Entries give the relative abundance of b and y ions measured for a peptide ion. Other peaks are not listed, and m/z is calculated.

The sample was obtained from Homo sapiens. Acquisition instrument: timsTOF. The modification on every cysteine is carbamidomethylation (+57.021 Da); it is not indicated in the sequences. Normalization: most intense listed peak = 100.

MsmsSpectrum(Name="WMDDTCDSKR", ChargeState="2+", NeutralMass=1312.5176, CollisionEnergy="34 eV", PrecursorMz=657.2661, mz=np.array([303.214, 318.127, 390.246, 433.154, 505.273, 548.181, 649.229, 665.304, 766.351, 809.259, 881.378, 924.286, 996.405, 1127.446, 1139.413]), int=np.array([52, 48, 29, 65, 42, 43, 29, 100, 55, 50, 74, 30, 100, 81, 39]), ann=["y2", "b2", "y3", "b3", "y4", "b4", "b5", "y5", "y6", "b6", "y7", "b7", "y8", "y9", "b9"])

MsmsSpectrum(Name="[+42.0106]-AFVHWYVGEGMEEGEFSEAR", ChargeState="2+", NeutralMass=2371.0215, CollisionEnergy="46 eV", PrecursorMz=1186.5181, mz=np.array([497.251, 609.299, 683.330, 795.363, 846.393, 1131.526, 1188.547]), int=np.array([56, 100, 69, 27, 43, 49, 97]), ann=["b4", "y5", "b5", "y7", "b6", "b9", "b10"])

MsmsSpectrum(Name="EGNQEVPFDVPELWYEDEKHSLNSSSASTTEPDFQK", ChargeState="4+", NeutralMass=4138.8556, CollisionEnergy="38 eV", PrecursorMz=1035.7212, mz=np.array([301.114, 422.240, 429.173, 483.232, 558.215, 605.783, 634.320, 649.299, 657.284, 749.836, 754.337, 763.362, 864.410, 901.405, 965.457, 1016.432, 1046.993, 1052.490, 1115.500, 1123.527, 1169.027, 1210.559, 1212.553, 1297.591, 1321.606, 1341.596, 1513.188]), int=np.array([17, 37, 40, 25, 59, 18, 38, 27, 100, 53, 38, 15, 30, 21, 46, 22, 37, 23, 23, 39, 27, 16, 19, 12, 42, 51, 32]), ann=["b3", "y3", "b4", "y8(2+)", "b5", "y11(2+)", "y5", "y12(2+)", "b6", "y14(2+)", "b7", "y6", "y7", "b8", "y8", "b9", "y19(2+)", "y9", "b10", "y10", "y21(2+)", "y11", "b11", "y12", "b22(2+)", "b12", "y26(2+)"])

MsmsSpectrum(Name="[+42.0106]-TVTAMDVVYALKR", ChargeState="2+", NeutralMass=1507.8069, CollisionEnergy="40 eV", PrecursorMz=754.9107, mz=np.array([243.134, 303.214, 344.182, 415.219, 416.298, 487.335, 546.259, 650.398, 661.286, 749.467, 760.355, 848.535, 859.423, 963.562, 1093.523, 1094.603, 1165.640, 1266.688, 1365.756]), int=np.array([36, 40, 43, 43, 96, 16, 27, 83, 51, 100, 41, 43, 39, 89, 36, 72, 48, 48, 21]), ann=["b2", "y2", "b3", "b4", "y3", "y4", "b5", "y5", "b6", "y6", "b7", "y7", "b8", "y8", "b10", "y9", "y10", "y11", "y12"])

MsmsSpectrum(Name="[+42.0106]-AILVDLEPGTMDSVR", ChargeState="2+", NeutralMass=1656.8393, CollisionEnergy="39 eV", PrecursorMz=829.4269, mz=np.array([227.139, 340.223, 361.219, 439.292, 476.246, 554.318, 607.287, 667.403, 708.334, 765.356, 796.445, 862.409, 991.451, 1051.567, 1104.535, 1219.562, 1318.631, 1431.715]), int=np.array([18, 69, 9, 53, 30, 19, 12, 23, 11, 16, 14, 100, 53, 11, 19, 19, 6, 9]), ann=["b2", "b3", "y3", "b4", "y4", "b5", "y5", "b6", "y6", "y7", "b7", "y8", "y9", "b10", "y10", "y11", "y12", "y13"])

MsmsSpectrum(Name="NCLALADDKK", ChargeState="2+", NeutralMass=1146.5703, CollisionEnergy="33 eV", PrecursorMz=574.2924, mz=np.array([275.081, 275.208, 388.165, 390.235, 459.202, 505.262, 572.286, 576.299, 643.323, 689.383, 758.350, 760.420, 873.377, 873.504, 1001.472, 1033.535]), int=np.array([29, 11, 30, 19, 9, 16, 6, 41, 2, 48, 2, 100, 2, 58, 1, 4]), ann=["b2", "y2", "b3", "y3", "b4", "y4", "b5", "y5", "b6", "y6", "b7", "y7", "b8", "y8", "b9", "y9"])